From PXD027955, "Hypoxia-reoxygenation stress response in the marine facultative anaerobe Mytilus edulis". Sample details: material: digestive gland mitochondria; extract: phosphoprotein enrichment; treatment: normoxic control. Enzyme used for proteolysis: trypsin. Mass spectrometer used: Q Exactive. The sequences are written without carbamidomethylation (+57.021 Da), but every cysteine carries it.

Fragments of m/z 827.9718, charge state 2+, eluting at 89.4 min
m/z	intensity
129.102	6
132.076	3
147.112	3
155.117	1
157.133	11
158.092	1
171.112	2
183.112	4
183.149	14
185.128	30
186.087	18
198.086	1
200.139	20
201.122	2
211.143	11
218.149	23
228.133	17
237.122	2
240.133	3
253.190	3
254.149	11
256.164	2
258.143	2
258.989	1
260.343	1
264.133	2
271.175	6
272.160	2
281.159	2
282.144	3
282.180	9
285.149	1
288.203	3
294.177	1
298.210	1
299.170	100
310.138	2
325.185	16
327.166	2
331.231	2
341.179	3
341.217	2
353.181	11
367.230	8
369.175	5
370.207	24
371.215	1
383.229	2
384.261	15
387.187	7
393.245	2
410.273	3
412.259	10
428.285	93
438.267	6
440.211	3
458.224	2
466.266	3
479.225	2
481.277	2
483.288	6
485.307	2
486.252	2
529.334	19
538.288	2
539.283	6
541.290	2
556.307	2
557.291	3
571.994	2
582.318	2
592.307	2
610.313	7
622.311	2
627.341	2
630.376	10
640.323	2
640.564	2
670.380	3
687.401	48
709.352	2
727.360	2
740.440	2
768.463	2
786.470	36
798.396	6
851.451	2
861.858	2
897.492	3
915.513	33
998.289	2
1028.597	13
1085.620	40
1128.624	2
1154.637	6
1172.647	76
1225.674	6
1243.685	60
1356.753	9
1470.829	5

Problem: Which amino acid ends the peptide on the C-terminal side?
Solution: K, lysine.

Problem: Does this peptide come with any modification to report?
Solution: No, nothing to report.

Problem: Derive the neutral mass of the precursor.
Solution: The calculation (m/z − 1.00728) × 2 returns 1653.929 Da.

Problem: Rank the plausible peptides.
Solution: IANLASGLEVGTTPIAK
Certainty: 99%
Next best: none found

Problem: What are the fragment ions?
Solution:
mz,ion
299.170,b3+
428.285,y4+
1172.647,y12+
1243.685,y13+
687.401,y7+
1085.620,y11+
786.470,y8+
915.513,y9+
185.128,b2+
370.207,internal-ANLA
218.149,y2+
200.139,y2-H2O+
529.334,y5+
186.087,internal-AN
228.133,internal-NL
384.261,a4+
183.149,internal-PI-CO
1028.597,y10+
254.149,internal-LAS-H2O
211.143,internal-PI
157.133,a2+
630.376,y6+
412.259,b4+
282.180,internal-PIA
1356.753,y14+
610.313,b7-NH3+
387.187,internal-SGLE
271.175,a3+
483.288,b5+
129.102,y1-H2O+
1225.674,y13-H2O+
1154.637,y12-H2O+
1470.829,y15+
410.273,y4-H2O+
466.266,b5-NH3+
282.144,b3-NH3+
897.492,y9-H2O+
670.380,y7-NH3+
147.112,y1+
240.133,internal-SGL-H2O
851.451,b9-H2O+
281.159,b3-H2O+
768.463,y8-H2O+
258.143,internal-SGL
627.341,b7+
272.160,internal-LAS
201.122,y2-NH3+
740.440,b8+
171.112,internal-GL
383.229,internal-TPIA
331.231,y3+
158.092,internal-AN-CO

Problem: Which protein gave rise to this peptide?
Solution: Sodium/potassium-transporting ATPase subunit alpha (MEDL_63208, A0A8S3V086), residues 280 to 296 (not unique: other genes encoding it, 1).

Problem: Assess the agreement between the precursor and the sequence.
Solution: Using the theoretical m/z of 827.9723, one obtains an error of -0.7 ppm.